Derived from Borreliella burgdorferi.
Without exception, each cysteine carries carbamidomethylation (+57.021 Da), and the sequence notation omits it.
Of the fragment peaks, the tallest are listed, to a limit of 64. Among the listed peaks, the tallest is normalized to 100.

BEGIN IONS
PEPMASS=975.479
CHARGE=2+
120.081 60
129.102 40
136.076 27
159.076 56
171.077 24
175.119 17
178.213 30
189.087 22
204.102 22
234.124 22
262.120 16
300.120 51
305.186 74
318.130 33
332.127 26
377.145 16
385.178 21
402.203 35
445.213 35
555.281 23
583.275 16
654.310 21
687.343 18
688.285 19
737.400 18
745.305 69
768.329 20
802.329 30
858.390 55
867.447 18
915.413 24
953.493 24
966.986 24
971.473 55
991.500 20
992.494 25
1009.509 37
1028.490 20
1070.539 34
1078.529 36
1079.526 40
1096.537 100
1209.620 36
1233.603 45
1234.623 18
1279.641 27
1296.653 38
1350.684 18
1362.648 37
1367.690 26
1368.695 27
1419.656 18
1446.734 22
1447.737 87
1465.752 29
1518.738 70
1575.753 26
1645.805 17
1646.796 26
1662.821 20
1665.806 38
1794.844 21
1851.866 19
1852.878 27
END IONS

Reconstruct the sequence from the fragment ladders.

The precursor ion at m/z 975.479 carries charge 2+, so its neutral mass is 1948.943 Da.

Reading the y ions from the C-terminus, with water plus a proton (19.018) as the start:
y1 175.119: +156.101 = R
y ion 688.285: +513.166 = an open gap
y ion 745.305: +57.020 = G
y ion 858.390: +113.085 = L/I
y ion 971.473: +113.083 = L/I
y ion 1070.539: +99.066 = V
y ion 1233.603: +163.064 = Y
y ion 1362.648: +129.045 = E
y ion 1518.738: +156.090 = a gap that may be R, or G + V (this step gives no order)
y ion 1665.806: +147.068 = F
y ion 1794.844: +129.038 = E
Subtracting the last y ion from MH+: 155.11 = L/I with the terminal +42.01

The steps fix (+42.01)-LEF<gap 156.090>EYVLLG<gap 513.166>R, where a mass stands for residues that they leave open. Mass does not tell L from I, so L stands for either.

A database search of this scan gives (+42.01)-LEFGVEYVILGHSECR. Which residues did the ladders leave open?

GV weighs 156.090, for the gap of 156.090.
HSEC(+57.02) weighs 513.164, for the gap of 513.166.
Whole peptide: calculated 1948.935 Da, measured 1948.943.

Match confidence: 99%
Labelled peaks:
  120.08 Imm-F
  136.08 Imm-Y
  175.12 y1
  688.29 y5
  745.31 y6
  858.39 y7
  971.47 y8
  1070.54 y9
  1233.60 y10
  1234.62 y10 13C
  1362.65 y11
  1518.74 y13
  1665.81 y14
  1794.84 y15